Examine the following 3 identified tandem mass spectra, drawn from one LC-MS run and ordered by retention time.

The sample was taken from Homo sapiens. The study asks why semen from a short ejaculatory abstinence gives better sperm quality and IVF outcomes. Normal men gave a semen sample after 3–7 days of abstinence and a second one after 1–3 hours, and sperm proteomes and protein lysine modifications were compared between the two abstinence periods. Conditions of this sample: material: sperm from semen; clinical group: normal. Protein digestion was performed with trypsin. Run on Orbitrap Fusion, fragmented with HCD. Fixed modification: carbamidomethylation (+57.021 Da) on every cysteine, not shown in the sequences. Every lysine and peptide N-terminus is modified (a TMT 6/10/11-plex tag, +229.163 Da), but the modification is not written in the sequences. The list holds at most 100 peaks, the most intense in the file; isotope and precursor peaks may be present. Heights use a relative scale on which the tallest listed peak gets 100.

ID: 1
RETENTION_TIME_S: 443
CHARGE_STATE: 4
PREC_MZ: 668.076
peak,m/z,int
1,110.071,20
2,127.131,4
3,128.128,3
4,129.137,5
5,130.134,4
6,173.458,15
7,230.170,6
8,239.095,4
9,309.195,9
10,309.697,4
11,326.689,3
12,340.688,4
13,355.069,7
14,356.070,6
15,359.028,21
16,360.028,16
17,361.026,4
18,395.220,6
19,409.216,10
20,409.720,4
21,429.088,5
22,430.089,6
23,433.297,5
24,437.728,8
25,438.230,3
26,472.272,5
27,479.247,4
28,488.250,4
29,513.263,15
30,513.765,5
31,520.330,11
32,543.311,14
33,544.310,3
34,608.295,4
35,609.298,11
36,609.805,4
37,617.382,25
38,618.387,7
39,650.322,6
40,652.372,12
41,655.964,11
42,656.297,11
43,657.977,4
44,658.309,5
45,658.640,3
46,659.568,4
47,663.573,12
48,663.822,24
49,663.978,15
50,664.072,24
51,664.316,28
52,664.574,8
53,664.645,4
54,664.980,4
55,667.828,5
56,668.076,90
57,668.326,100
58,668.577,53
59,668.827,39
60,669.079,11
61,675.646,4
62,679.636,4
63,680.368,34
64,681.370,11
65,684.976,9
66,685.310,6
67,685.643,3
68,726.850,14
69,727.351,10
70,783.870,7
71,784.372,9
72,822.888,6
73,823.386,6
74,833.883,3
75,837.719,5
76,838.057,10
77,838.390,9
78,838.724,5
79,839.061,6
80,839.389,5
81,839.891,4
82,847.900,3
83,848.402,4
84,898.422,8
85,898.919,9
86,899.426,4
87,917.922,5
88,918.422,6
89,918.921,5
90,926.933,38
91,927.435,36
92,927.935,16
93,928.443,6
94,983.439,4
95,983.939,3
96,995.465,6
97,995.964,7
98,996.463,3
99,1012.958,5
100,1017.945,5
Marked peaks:
433.297 → y2+ +GK
520.330 → y3+ +S
617.382 → y4+ +P
309.195 → y4++
726.850 → y12++
783.870 → y13++ +N
847.900 → y14++ +Q
898.422 → y15++ +T
926.933 → y16++ +G
995.465 → y17++ +H
663.978 → y17+++
472.272 → b3+ +GGQ
543.311 → b4+ +A
680.368 → b5+ +H
340.688 → b5++
409.216 → b6++ +H
437.728 → b7++ +G
488.250 → b8++ +T
609.298 → b10++ +QN
833.883 → b14++
983.439 → b17++ +QGN
655.964 → b17+++
684.976 → b18+++ +S
918.422 → y16-NH3++
479.247 → b8-H2O++
1017.945 → b18-H2O++
652.372 → a5+
663.573 → prec-H2O++++
663.822 → prec-NH3++++
668.076 → prec++++
110.071 → Imm-H
230.170 → cleaved tag
127.131 → reporter
128.128 → reporter
129.137 → reporter
130.134 → reporter
309.697 → y4++ iso1
409.720 → b6++ iso1
438.230 → b7++ iso1
544.310 → b4+ iso1
609.805 → b10++ iso1
618.387 → y4+ iso1
656.297 → b17+++ iso1
664.072 → prec-NH3++++ iso1
664.316 → y17+++ iso1
664.645 → y17+++ iso2
664.980 → y17+++ iso3
668.326 → prec++++ iso1
668.577 → prec++++ iso2
668.827 → prec++++ iso3
681.370 → b5+ iso1
685.310 → b18+++ iso1
685.643 → b18+++ iso2
727.351 → y12++ iso1
784.372 → y13++ iso1
848.402 → y14++ iso1
898.919 → y15++ iso1
899.426 → y15++ iso2
918.921 → y16-NH3++ iso1
927.435 → y16++ iso1
927.935 → y16++ iso2
928.443 → y16++ iso3
983.939 → b17++ iso1
995.964 → y17++ iso1
996.463 → y17++ iso2
What it could be:
* GGQAHHGTQNPSQDQGNSPSGK plus a sodium ion in place of a proton (+21.982 Da), site not determined (confidence 90%)
Precursor neutral mass: 2668.275 Da

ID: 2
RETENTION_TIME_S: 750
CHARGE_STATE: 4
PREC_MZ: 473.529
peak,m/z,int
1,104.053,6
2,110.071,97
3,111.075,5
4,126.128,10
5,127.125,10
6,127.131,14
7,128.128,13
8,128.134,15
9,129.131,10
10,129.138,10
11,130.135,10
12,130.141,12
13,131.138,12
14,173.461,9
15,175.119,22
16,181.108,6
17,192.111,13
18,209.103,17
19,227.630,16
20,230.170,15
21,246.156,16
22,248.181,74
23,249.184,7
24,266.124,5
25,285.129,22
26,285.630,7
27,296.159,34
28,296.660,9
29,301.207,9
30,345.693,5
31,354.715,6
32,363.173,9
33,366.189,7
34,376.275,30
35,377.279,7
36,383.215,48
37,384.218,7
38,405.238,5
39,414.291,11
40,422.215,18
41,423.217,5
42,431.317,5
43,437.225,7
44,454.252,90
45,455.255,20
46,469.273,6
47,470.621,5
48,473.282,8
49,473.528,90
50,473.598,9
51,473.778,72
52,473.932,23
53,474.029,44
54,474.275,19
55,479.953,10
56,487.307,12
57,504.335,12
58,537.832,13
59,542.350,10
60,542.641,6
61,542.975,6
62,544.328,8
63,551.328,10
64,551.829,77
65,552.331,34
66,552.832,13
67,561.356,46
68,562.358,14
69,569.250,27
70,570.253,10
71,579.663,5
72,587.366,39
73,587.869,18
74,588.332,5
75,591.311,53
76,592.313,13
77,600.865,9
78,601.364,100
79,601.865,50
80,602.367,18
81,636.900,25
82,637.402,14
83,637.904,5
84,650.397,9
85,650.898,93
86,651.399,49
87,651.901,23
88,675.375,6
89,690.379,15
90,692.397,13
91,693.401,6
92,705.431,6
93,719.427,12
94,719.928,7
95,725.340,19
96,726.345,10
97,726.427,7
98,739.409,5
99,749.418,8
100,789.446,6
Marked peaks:
175.119 → y1+ +R
246.156 → y2+ +A
383.215 → y3+ +H
192.111 → y3++
454.252 → y4+ +A
227.630 → y4++
591.311 → y5+ +H
296.159 → y5++
690.379 → y6+ +V
345.693 → y6++
789.446 → y7+ +V
301.207 → b1+ +A
366.189 → y3-NH3+
437.225 → y4-NH3+
110.071 → Imm-H
230.170 → cleaved tag
126.128 → reporter
127.125 → reporter
127.131 → reporter
128.128 → reporter
128.134 → reporter
129.131 → reporter
129.138 → reporter
130.135 → reporter
130.141 → reporter
131.138 → reporter
111.075 → Imm-H iso1
296.660 → y5++ iso1
384.218 → y3+ iso1
455.255 → y4+ iso1
592.313 → y5+ iso1
What it could be:
* ARALQTTEVVHAHAR isolated at M+2 (confidence 90%)
Chemical formula: C78[13C]4H138N27[15N]O23 | Precursor neutral mass: 1890.087 Da (M+2 peak)

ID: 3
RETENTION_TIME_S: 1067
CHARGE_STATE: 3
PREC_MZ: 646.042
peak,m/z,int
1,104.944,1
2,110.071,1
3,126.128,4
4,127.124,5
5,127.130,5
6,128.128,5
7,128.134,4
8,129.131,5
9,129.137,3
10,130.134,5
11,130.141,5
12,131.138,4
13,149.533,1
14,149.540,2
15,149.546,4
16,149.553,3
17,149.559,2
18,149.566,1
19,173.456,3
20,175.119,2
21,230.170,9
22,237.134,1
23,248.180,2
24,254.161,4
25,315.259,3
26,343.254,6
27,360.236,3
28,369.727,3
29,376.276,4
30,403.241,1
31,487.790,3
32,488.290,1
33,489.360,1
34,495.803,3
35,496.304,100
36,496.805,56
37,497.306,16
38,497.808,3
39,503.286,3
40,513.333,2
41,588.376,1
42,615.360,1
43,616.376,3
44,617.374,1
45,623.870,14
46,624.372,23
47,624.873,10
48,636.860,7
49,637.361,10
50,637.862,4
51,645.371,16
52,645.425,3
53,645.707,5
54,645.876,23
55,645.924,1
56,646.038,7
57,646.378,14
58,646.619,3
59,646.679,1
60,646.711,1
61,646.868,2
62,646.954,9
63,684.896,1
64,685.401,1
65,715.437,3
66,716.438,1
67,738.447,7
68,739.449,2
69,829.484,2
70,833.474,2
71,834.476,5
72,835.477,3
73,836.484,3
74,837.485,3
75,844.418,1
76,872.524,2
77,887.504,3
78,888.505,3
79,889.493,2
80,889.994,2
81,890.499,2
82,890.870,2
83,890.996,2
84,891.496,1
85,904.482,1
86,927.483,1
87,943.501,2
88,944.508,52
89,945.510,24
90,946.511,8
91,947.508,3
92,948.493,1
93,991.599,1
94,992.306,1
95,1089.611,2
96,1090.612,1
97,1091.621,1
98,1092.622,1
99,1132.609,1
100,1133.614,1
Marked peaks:
376.276 → y1+ +K
513.333 → y2+ +H
738.447 → y4+ +PQ
369.727 → y4++
991.599 → y6+ +PR
496.304 → y6++
343.254 → b1+ +I
503.286 → b2+ +C
616.376 → b3+ +L
715.437 → b4+ +V
829.484 → b5+ +N
944.508 → b6+ +D
624.372 → y3-NH3+
487.790 → y6-NH3++
927.483 → b6-NH3+
315.259 → a1+
588.376 → a3+
645.707 → prec+++
254.161 → internal-PR
110.071 → Imm-H
230.170 → cleaved tag
126.128 → reporter
127.124 → reporter
127.130 → reporter
128.128 → reporter
128.134 → reporter
129.131 → reporter
129.137 → reporter
130.134 → reporter
130.141 → reporter
131.138 → reporter
488.290 → y6-NH3++ iso1
496.805 → y6++ iso1
497.306 → y6++ iso2
497.808 → y6++ iso3
617.374 → b3+ iso1
646.038 → prec+++ iso1
646.378 → prec+++ iso2
646.711 → prec+++ iso3
716.438 → b4+ iso1
739.449 → y4+ iso1
945.510 → b6+ iso1
946.511 → b6+ iso2
947.508 → b6+ iso3
What it could be:
* ICLVNDPRPQHK isolated at M+1 (confidence 99%)
Chemical formula: C79[13C]8H145N23[15N]2O22S | Precursor neutral mass: 1935.104 Da (M+1 peak)